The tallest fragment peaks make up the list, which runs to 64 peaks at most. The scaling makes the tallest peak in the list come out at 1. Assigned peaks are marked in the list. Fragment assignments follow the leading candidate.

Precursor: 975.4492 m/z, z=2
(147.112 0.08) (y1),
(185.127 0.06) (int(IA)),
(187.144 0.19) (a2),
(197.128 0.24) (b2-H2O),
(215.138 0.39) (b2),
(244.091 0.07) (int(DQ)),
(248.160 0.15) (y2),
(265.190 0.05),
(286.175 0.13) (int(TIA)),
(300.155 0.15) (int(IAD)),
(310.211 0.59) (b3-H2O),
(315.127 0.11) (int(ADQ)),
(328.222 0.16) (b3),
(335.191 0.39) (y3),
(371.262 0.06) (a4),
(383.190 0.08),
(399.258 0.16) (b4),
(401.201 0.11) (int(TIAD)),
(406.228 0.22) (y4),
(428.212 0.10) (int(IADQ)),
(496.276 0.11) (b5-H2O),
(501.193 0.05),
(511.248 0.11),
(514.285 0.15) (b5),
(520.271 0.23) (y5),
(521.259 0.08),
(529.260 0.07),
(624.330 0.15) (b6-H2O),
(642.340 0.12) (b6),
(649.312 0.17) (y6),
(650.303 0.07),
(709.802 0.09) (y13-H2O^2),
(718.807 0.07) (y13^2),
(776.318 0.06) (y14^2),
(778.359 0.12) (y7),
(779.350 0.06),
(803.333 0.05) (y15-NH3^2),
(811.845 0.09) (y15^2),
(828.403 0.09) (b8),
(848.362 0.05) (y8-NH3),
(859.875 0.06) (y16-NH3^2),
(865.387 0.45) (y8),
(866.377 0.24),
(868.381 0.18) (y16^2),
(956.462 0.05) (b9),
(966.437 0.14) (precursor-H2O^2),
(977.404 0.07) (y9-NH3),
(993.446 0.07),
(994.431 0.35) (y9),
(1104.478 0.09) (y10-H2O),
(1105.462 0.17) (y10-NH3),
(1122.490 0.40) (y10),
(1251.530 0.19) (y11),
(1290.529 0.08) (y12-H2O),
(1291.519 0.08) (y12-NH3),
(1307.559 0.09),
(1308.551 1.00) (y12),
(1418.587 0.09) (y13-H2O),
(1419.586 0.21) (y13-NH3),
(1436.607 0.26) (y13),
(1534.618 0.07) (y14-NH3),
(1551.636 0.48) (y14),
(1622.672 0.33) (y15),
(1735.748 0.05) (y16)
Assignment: ITIADQGEQQ[+0.9840]SEENASTK
How sure: probable
Lower-ranked matches: ITIADQGEQQSEEN[+0.9840]ASTK - unlikely
Positional isomers that this scan does not fully resolve.
Formula: C78H128N22O36
Monoisotopic mass: 1948.8862 Da
Matched intensity: 91%
Bond coverage: 16 of 17
From protein: DNA-directed RNA polymerase II subunit GRINL1A (POLR2M, P0CAP2)
Species: Homo sapiens

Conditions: Organism of origin: Homo sapiens. The peptides result from digestion with trypsin. Peptide fragmentation: HCD.